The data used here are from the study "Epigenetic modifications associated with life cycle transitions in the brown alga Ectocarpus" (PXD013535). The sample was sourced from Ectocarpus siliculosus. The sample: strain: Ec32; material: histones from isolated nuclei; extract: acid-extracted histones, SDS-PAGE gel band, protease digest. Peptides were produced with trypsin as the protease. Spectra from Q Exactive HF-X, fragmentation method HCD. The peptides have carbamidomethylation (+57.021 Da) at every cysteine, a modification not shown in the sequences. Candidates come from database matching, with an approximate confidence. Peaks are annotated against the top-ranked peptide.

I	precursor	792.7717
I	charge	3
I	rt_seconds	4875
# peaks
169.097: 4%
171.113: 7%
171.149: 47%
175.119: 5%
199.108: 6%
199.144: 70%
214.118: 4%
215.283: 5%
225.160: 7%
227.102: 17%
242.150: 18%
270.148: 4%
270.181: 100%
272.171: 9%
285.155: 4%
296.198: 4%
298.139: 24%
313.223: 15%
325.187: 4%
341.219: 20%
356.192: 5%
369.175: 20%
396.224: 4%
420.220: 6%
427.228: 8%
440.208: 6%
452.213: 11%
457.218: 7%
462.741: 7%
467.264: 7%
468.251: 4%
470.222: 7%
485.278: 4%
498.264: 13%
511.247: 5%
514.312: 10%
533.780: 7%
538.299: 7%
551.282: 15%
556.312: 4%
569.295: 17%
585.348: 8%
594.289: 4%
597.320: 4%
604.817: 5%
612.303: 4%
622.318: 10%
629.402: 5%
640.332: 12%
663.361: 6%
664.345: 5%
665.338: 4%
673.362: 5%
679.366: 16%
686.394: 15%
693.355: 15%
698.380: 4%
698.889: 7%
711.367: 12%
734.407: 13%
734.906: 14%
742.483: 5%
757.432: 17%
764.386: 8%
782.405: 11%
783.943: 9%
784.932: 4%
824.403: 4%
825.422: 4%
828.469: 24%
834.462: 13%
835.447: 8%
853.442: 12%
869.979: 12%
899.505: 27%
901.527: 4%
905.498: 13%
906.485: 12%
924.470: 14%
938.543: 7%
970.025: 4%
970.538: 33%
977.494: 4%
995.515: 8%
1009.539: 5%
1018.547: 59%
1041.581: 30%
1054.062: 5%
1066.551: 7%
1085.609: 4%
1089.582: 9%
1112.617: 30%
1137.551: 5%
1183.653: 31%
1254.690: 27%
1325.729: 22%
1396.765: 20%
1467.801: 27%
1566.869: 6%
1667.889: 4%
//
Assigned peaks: 175.119 [y1+ +R], 272.171 [y2+ +P], 514.312 [y5+ +GGK], 585.348 [y6+ +A], 686.394 [y7+ +T], 757.432 [y8+ +A], 828.469 [y9+ +A], 899.505 [y10+ +A], 970.538 [y11+ +A], 1041.581 [y12+ +A], 1112.617 [y13+ +A], 1183.653 [y14+ +A], 1254.690 [y15+ +A], 1325.729 [y16+ +A], 663.361 [y16++], 1396.765 [y17+ +A], 698.889 [y17++], 1467.801 [y18+ +A], 734.407 [y18++], 1566.869 [y19+ +V], 783.943 [y19++], 834.462 [y20++ +T], 869.979 [y21++ +A], 905.498 [y22++ +A], 970.025 [y23++ +E], 1018.547 [y24++ +P], 1054.062 [y25++ +A], 1089.582 [y26++ +A], 199.144 [b2+ +VV], 270.181 [b3+ +A], 341.219 [b4+ +A], 1009.539 [y24-H2O++], 171.149 [a2+], 313.223 [a4+], 169.097 [int AP], 171.113 [int VA], 199.108 [int PE-CO], 214.118 [int AAA], 227.102 [int PE], 242.150 [int VAA], 285.155 [int AAAA], 298.139 [int APE], 369.175 [int AAPE], 470.222 [int PEAAT], 569.295 [int PEAATV], 734.906 [y18++ iso1]
Peptide call: VVAAPEAATVAAAAAAAAAAATAGGKPR
Certainty: very high, 99%
Calculated mass: 2375.2921 Da
Precursor mass error: +0.5 ppm
Share of listed intensity explained: 71%
Bonds covered: 24 of 27
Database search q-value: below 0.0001
Protein match: Peroxisomal enoyl-coenzyme A hydratase (Esi_0000_0579, D8LBQ0)
Residues: 197-224
Further peaks fit a co-eluting peptide: HYGVPGVNVDGQDMLQMLSTGR (3+), giving 420.220 [y4+], 457.218 [b4+], 664.345 [y6+], 824.403 [b8+]